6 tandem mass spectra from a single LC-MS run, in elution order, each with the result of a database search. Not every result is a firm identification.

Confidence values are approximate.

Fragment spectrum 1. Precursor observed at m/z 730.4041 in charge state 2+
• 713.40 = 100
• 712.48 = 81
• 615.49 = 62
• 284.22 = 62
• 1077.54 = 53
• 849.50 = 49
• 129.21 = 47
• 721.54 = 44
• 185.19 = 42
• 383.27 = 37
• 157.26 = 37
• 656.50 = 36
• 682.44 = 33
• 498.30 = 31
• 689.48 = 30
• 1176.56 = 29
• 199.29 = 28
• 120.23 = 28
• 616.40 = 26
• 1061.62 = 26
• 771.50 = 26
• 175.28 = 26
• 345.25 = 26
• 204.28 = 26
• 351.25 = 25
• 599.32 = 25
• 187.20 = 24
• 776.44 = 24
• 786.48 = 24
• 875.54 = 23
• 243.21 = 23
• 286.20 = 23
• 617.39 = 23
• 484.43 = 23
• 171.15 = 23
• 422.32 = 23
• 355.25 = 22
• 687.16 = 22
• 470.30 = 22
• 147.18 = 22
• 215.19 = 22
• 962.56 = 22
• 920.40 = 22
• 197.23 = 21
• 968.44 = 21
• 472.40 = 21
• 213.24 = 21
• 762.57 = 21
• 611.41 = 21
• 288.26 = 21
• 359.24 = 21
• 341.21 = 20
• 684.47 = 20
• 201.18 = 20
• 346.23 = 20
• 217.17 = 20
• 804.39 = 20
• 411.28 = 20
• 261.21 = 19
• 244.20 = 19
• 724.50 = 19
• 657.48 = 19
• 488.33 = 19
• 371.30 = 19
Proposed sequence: M(+15.99)IS(-18.01)GILASPGIAFGK (moderate, 80%)
Assignments:
• 713.40 = 100 = ?
• 712.48 = 81 = ?
• 615.49 = 62 = ?
• 284.22 = 62 = ?
• 1077.54 = 53 = ?
• 849.50 = 49 = ?
• 129.21 = 47 = y1-H2O
• 721.54 = 44 = precursor-H2O++
• 185.19 = 42 = ?
• 383.27 = 37 = ?
• 157.26 = 37 = ?
• 656.50 = 36 = ?
• 682.44 = 33 = ?
• 498.30 = 31 = ?
• 689.48 = 30 = y7
• 1176.56 = 29 = ?
• 199.29 = 28 = ?
• 120.23 = 28 = ?
• 616.40 = 26 = ?
• 1061.62 = 26 = ?
• 771.50 = 26 = b8
• 175.28 = 26 = ?
• 345.25 = 26 = y7++
• 204.28 = 26 = y2
• 351.25 = 25 = y3
• 599.32 = 25 = ?
• 187.20 = 24 = y2-NH3
• 776.44 = 24 = y8
• 786.48 = 24 = ?
• 875.54 = 23 = ?
• 243.21 = 23 = b2-H2O
• 286.20 = 23 = ?
• 617.39 = 23 = ?
• 484.43 = 23 = ?
• 171.15 = 23 = ?
• 422.32 = 23 = y4
• 355.25 = 22 = ?
• 687.16 = 22 = ?
• 470.30 = 22 = ?
• 147.18 = 22 = y1
• 215.19 = 22 = ?
• 962.56 = 22 = ?
• 920.40 = 22 = ?
• 197.23 = 21 = ?
• 968.44 = 21 = ?
• 472.40 = 21 = a5
• 213.24 = 21 = ?
• 762.57 = 21 = ?
• 611.41 = 21 = ?
• 288.26 = 21 = ?
• 359.24 = 21 = a4
• 341.21 = 20 = ?
• 684.47 = 20 = b7
• 201.18 = 20 = ?
• 346.23 = 20 = ?
• 217.17 = 20 = ?
• 804.39 = 20 = ?
• 411.28 = 20 = ?
• 261.21 = 19 = b2
• 244.20 = 19 = ?
• 724.50 = 19 = ?
• 657.48 = 19 = ?
• 488.33 = 19 = ?
• 371.30 = 19 = ?

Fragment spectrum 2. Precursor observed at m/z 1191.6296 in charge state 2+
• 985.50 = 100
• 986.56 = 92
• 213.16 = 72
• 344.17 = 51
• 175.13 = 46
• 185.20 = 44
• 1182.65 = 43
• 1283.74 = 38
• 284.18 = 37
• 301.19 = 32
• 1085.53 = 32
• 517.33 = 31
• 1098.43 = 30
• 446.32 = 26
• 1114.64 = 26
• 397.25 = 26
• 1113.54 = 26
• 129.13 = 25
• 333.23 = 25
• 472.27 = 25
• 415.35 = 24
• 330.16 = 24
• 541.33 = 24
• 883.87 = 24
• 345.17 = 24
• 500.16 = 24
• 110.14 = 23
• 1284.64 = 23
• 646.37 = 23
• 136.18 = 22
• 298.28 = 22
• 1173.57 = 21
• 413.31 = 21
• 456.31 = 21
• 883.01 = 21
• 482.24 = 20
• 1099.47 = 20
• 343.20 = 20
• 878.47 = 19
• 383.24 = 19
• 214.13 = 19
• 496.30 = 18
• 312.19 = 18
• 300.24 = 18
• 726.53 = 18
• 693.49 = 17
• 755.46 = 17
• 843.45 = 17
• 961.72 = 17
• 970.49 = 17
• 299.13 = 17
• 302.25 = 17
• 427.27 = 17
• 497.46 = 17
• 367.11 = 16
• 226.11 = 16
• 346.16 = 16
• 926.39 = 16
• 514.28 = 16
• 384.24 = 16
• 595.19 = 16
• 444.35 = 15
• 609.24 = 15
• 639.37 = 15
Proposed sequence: VLMVSSHTQDGLKPLEEALTGR with an M+1 precursor (very high, 98%)
Assignments:
• 985.50 = 100 = y9
• 986.56 = 92 = ?
• 213.16 = 72 = b2
• 344.17 = 51 = b3
• 175.13 = 46 = y1
• 185.20 = 44 = a2
• 1182.65 = 43 = ?
• 1283.74 = 38 = y12
• 284.18 = 37 = ?
• 301.19 = 32 = ?
• 1085.53 = 32 = y20++
• 517.33 = 31 = y5
• 1098.43 = 30 = b10
• 446.32 = 26 = y4
• 1114.64 = 26 = ?
• 397.25 = 26 = ?
• 1113.54 = 26 = y10
• 129.13 = 25 = ?
• 333.23 = 25 = y3
• 472.27 = 25 = ?
• 415.35 = 24 = a4
• 330.16 = 24 = ?
• 541.33 = 24 = ?
• 883.87 = 24 = ?
• 345.17 = 24 = ?
• 500.16 = 24 = ?
• 110.14 = 23 = immonium H
• 1284.64 = 23 = y12 13C
• 646.37 = 23 = y6
• 136.18 = 22 = ?
• 298.28 = 22 = ?
• 1173.57 = 21 = ?
• 413.31 = 21 = ?
• 456.31 = 21 = ?
• 883.01 = 21 = y16++
• 482.24 = 20 = ?
• 1099.47 = 20 = b10 13C
• 343.20 = 20 = ?
• 878.47 = 19 = ?
• 383.24 = 19 = ?
• 214.13 = 19 = ?
• 496.30 = 18 = ?
• 312.19 = 18 = ?
• 300.24 = 18 = ?
• 726.53 = 18 = ?
• 693.49 = 17 = ?
• 755.46 = 17 = ?
• 843.45 = 17 = ?
• 961.72 = 17 = ?
• 970.49 = 17 = ?
• 299.13 = 17 = ?
• 302.25 = 17 = ?
• 427.27 = 17 = ?
• 497.46 = 17 = ?
• 367.11 = 16 = ?
• 226.11 = 16 = ?
• 346.16 = 16 = ?
• 926.39 = 16 = ?
• 514.28 = 16 = ?
• 384.24 = 16 = ?
• 595.19 = 16 = ?
• 444.35 = 15 = ?
• 609.24 = 15 = ?
• 639.37 = 15 = ?

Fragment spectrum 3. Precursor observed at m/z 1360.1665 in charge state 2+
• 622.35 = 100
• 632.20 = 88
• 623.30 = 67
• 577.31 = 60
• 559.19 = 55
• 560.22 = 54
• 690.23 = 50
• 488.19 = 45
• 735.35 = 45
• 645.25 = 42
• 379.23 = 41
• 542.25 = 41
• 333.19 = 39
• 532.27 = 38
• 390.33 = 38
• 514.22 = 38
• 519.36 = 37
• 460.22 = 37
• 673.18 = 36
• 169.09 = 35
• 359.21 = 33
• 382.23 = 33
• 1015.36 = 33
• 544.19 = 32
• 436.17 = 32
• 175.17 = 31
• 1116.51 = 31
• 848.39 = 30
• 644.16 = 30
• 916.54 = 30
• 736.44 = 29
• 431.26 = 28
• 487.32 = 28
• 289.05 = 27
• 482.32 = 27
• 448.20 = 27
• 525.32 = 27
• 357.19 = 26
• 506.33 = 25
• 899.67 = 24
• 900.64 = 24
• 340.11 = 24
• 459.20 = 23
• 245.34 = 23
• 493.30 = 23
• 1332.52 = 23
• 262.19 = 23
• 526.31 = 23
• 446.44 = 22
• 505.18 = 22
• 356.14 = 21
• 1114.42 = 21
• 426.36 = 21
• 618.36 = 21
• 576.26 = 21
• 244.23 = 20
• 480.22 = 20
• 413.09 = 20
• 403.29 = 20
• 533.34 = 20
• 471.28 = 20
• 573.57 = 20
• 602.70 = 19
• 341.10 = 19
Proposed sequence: ENN(+0.98)FALPAVNC(+57.02)VGTDSINAVLETAAK (low, 50%); alternatively EN(+0.98)NFALPAVNC(+57.02)VGTDSINAVLETAAK (very low, 35%)
Assignments for the leading candidate:
• 622.35 = 100 = ?
• 632.20 = 88 = ?
• 623.30 = 67 = ?
• 577.31 = 60 = b5
• 559.19 = 55 = b5-H2O
• 560.22 = 54 = ?
• 690.23 = 50 = ?
• 488.19 = 45 = b4-H2O
• 735.35 = 45 = ?
• 645.25 = 42 = ?
• 379.23 = 41 = ?
• 542.25 = 41 = ?
• 333.19 = 39 = ?
• 532.27 = 38 = ?
• 390.33 = 38 = y4
• 514.22 = 38 = ?
• 519.36 = 37 = y5
• 460.22 = 37 = ?
• 673.18 = 36 = ?
• 169.09 = 35 = ?
• 359.21 = 33 = b3
• 382.23 = 33 = ?
• 1015.36 = 33 = ?
• 544.19 = 32 = ?
• 436.17 = 32 = ?
• 175.17 = 31 = ?
• 1116.51 = 31 = ?
• 848.39 = 30 = ?
• 644.16 = 30 = ?
• 916.54 = 30 = y9
• 736.44 = 29 = ?
• 431.26 = 28 = ?
• 487.32 = 28 = ?
• 289.05 = 27 = ?
• 482.32 = 27 = ?
• 448.20 = 27 = ?
• 525.32 = 27 = ?
• 357.19 = 26 = ?
• 506.33 = 25 = b4
• 899.67 = 24 = ?
• 900.64 = 24 = ?
• 340.11 = 24 = ?
• 459.20 = 23 = ?
• 245.34 = 23 = ?
• 493.30 = 23 = ?
• 1332.52 = 23 = ?
• 262.19 = 23 = ?
• 526.31 = 23 = ?
• 446.44 = 22 = ?
• 505.18 = 22 = ?
• 356.14 = 21 = ?
• 1114.42 = 21 = ?
• 426.36 = 21 = ?
• 618.36 = 21 = ?
• 576.26 = 21 = ?
• 244.23 = 20 = b2
• 480.22 = 20 = ?
• 413.09 = 20 = ?
• 403.29 = 20 = ?
• 533.34 = 20 = ?
• 471.28 = 20 = ?
• 573.57 = 20 = ?
• 602.70 = 19 = ?
• 341.10 = 19 = ?

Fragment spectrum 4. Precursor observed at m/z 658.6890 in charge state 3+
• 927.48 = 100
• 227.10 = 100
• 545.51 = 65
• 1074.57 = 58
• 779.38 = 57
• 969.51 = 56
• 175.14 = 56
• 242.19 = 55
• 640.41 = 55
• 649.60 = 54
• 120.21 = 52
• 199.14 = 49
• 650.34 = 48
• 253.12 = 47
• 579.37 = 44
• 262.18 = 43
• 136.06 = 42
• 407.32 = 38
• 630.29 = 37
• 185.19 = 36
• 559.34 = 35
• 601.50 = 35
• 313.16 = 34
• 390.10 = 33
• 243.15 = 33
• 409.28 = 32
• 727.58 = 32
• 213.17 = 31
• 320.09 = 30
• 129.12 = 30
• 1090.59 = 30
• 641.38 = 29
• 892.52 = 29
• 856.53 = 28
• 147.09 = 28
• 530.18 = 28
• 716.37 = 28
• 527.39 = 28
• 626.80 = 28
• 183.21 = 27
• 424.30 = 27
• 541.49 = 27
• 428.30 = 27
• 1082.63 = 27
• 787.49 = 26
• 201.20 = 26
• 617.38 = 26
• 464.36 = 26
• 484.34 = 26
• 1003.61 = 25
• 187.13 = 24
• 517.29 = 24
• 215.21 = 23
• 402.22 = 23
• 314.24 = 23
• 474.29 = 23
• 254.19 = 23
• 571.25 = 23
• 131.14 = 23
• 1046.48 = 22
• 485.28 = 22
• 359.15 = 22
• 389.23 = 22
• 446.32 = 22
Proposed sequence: none found

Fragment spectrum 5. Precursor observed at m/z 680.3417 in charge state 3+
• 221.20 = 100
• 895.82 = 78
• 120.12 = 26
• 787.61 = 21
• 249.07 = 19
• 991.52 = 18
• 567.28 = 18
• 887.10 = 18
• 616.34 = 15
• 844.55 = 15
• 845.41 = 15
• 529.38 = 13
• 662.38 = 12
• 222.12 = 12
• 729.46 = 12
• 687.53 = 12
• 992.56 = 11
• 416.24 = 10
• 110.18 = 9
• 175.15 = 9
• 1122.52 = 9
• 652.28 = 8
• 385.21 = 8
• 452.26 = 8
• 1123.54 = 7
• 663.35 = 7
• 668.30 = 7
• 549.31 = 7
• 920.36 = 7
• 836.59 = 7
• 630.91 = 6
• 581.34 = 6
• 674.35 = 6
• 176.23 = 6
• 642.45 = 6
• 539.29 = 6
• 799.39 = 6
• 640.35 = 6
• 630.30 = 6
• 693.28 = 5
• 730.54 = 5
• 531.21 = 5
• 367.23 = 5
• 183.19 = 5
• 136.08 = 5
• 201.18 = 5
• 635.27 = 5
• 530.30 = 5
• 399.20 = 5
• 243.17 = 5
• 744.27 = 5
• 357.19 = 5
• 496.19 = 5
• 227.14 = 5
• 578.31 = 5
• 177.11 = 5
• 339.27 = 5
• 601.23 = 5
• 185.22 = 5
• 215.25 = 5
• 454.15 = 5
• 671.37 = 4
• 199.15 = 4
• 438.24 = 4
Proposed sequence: TFTDSLNHMFDSLLQLR with an M+1 precursor (high, 95%)
Assignments:
• 221.20 = 100 = a2
• 895.82 = 78 = y15++
• 120.12 = 26 = immonium F
• 787.61 = 21 = y13++
• 249.07 = 19 = b2
• 991.52 = 18 = y8
• 567.28 = 18 = ?
• 887.10 = 18 = ?
• 616.34 = 15 = ?
• 844.55 = 15 = y7
• 845.41 = 15 = ?
• 529.38 = 13 = y4
• 662.38 = 12 = ?
• 222.12 = 12 = ?
• 729.46 = 12 = y6
• 687.53 = 12 = y11++
• 992.56 = 11 = y8 13C
• 416.24 = 10 = y3
• 110.18 = 9 = immonium H
• 175.15 = 9 = y1
• 1122.52 = 9 = y9
• 652.28 = 8 = ?
• 385.21 = 8 = ?
• 452.26 = 8 = ?
• 1123.54 = 7 = y9 13C
• 663.35 = 7 = ?
• 668.30 = 7 = ?
• 549.31 = 7 = ?
• 920.36 = 7 = ?
• 836.59 = 7 = ?
• 630.91 = 6 = ?
• 581.34 = 6 = ?
• 674.35 = 6 = ?
• 176.23 = 6 = ?
• 642.45 = 6 = y5
• 539.29 = 6 = ?
• 799.39 = 6 = ?
• 640.35 = 6 = ?
• 630.30 = 6 = y10++
• 693.28 = 5 = ?
• 730.54 = 5 = y6 13C
• 531.21 = 5 = ?
• 367.23 = 5 = ?
• 183.19 = 5 = ?
• 136.08 = 5 = ?
• 201.18 = 5 = ?
• 635.27 = 5 = ?
• 530.30 = 5 = y4 13C
• 399.20 = 5 = y3-NH3
• 243.17 = 5 = ?
• 744.27 = 5 = ?
• 357.19 = 5 = ?
• 496.19 = 5 = ?
• 227.14 = 5 = ?
• 578.31 = 5 = ?
• 177.11 = 5 = ?
• 339.27 = 5 = ?
• 601.23 = 5 = ?
• 185.22 = 5 = ?
• 215.25 = 5 = ?
• 454.15 = 5 = ?
• 671.37 = 4 = ?
• 199.15 = 4 = ?
• 438.24 = 4 = ?

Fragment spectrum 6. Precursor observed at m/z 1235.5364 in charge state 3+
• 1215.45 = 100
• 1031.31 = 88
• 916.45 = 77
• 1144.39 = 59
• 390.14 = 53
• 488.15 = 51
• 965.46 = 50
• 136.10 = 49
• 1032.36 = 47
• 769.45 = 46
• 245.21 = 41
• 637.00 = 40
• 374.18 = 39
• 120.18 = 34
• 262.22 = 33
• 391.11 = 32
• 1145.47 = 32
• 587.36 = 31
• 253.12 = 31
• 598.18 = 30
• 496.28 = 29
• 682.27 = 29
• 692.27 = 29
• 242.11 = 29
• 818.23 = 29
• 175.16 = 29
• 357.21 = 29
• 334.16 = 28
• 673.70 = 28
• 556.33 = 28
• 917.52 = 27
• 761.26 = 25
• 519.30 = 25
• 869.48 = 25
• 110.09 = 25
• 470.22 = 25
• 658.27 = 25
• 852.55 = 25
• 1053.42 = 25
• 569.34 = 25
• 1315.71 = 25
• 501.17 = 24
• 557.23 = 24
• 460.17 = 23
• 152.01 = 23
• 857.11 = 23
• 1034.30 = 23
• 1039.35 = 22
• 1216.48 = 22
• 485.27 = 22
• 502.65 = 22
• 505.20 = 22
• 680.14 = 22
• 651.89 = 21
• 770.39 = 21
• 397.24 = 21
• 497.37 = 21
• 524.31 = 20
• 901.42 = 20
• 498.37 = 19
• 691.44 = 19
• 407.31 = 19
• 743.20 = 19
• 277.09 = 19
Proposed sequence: not identified

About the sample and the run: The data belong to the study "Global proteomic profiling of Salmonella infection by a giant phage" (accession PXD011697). Experimental condition: organism: Salmonella enterica serovar Typhimurium; material: cells; medium: M9CA medium with glucose. Digestion was done with trypsin. The instrument in this experiment was Orbitrap Fusion Lumos. Fragment masses are of low resolution, good to about 0.5 m/z.